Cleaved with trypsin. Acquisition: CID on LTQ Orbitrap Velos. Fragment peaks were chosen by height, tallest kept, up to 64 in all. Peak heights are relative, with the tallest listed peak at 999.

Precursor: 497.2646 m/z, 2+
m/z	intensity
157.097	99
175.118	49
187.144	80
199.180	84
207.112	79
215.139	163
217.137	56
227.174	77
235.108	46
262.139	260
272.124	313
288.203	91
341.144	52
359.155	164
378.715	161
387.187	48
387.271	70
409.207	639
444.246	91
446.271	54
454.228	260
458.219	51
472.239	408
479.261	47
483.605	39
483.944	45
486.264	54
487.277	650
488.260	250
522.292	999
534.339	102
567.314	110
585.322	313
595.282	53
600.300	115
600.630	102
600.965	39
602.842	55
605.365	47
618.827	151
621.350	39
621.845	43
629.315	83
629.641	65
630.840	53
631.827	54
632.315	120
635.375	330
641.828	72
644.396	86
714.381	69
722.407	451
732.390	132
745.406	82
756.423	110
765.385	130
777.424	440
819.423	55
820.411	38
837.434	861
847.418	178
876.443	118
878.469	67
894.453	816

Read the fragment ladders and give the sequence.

Precursor (2+) at m/z 497.2646: neutral mass 992.515 Da.

We read the y series from the C-terminus, starting from water plus a proton (19.018):
y2 262.139: +243.121 = a gap that could be D + K, or R + S
y3 409.207: +147.068 = F
y4 522.292: +113.085 = L/I
y5 635.375: +113.083 = L/I
y6 722.407: +87.032 = S
y7 837.434: +115.027 = D
y8 894.453: +57.019 = G
Last y ion to whole peptide (MH+): 99.07 = V

b ions: N-terminus first, starting mass one proton (1.007):
b 157.097: +156.090 = a gap that could be R, or G + V
b 272.124: +115.027 = D
b 359.155: +87.031 = S
b 472.239: +113.084 = L/I
b 585.322: +113.083 = L/I
b 732.390: +147.068 = F
b 847.418: +115.028 = D
Taking water and the last b ion from MH+ leaves 128.09 = K

matched_peptide = VGDSILFDK; calculated_mass = 992.518 Da. The masses do not tell L from I, so that choice is not read from the ladders.

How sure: secure, 99%
Peak annotations: {"157.10": "b2", "199.18": "int IL-CO", "227.17": "int IL", "262.14": "y2", "272.12": "b3", "341.14": "b4-H2O", "359.16": "b4", "409.21": "y3", "444.25": "a5", "454.23": "b5-H2O", "472.24": "b5", "488.26": "precursor-H2O^2", "522.29": "y4", "567.31": "b6-H2O", "585.32": "b6", "635.38": "y5", "714.38": "b7-H2O", "722.41": "y6", "732.39": "b7", "819.42": "y7-H2O", "820.41": "y7-NH3", "837.43": "y7", "847.42": "b8", "876.44": "y8-H2O", "894.45": "y8"}